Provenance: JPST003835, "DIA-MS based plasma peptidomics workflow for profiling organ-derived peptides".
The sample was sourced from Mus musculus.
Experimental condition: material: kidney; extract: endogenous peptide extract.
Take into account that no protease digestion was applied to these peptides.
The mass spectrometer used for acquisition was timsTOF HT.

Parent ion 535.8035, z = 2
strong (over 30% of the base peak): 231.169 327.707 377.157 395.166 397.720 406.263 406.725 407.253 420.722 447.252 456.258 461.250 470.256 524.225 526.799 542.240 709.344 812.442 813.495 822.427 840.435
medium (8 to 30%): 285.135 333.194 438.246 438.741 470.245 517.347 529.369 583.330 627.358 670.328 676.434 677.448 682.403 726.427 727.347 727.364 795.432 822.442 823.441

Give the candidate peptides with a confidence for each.
#1 EQHFKGLVL (prob. 99%)

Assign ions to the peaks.
231.169: y2
529.369: y5
676.434: y6
813.495: y7
407.253: y7++
395.166: b3
542.240: b4
670.328: b5
727.347: b6
840.435: b7
420.722: b7++
470.256: b8++
377.157: b3-H2O
524.225: b4-H2O
709.344: b6-H2O
822.427: b7-H2O
461.250: b8-H2O++
812.442: a7
526.799: prec-H2O++
285.135: internal-HF
333.194: internal-FKG

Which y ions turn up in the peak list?
y2, y5, y6 and y7.